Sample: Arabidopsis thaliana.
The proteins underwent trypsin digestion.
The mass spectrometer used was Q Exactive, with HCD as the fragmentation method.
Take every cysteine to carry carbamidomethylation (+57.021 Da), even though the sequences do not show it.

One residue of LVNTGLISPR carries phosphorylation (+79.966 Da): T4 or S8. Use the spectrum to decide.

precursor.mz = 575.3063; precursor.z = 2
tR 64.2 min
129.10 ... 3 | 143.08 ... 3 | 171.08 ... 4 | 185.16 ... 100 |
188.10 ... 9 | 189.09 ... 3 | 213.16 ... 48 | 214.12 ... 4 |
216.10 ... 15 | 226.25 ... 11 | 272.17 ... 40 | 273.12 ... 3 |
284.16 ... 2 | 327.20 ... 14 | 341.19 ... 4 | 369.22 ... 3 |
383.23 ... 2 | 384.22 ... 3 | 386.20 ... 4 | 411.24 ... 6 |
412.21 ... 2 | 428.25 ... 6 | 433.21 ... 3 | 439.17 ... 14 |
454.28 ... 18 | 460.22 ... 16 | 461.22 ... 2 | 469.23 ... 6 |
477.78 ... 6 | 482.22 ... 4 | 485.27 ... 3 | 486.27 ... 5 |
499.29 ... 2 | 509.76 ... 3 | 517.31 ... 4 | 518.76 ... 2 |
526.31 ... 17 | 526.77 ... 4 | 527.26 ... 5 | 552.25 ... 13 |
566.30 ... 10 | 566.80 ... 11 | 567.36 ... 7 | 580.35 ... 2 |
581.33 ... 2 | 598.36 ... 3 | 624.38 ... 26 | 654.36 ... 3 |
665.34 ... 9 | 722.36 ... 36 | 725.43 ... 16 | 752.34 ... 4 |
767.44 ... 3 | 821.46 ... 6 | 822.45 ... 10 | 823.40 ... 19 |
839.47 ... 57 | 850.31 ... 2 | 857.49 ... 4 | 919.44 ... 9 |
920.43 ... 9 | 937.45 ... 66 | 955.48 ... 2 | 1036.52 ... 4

y3 at 439.17, y4 at 552.25 and y6 at 722.36 will fit S8 but will not fit T4. With the modification at S8, the peptide reads LVNTGLIS[Phospho]PR.

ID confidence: 0.99
Marked peaks: a2 (185.16), int. NT-CO (188.10), b2 (213.16), int. VN (214.12), int. NT (216.10), y2 (272.17), int. NTG (273.12), b3 (327.20), y3-H3PO4 (341.19), int. NTGL (386.20), y7++ (412.21), b4 (428.25), y3 (439.17), y4-H3PO4 (454.28), y8-H2O++ (460.22), y8++ (469.23), b5 (485.27), y9-H2O++ (509.76), y9++ (518.76), y4 (552.25), precursor-H2O++ (566.30), precursor-NH3++ (566.80), y5-H3PO4 (567.36), b6-H2O (580.35), b6-NH3 (581.33), b6 (598.36), y6-H3PO4 (624.38), y5 (665.34), y6 (722.36), y7-H3PO4 (725.43), y7 (823.40), y8-H3PO4 (839.47), y8-H2O (919.44), y8-NH3 (920.43), y8 (937.45), y9 (1036.52)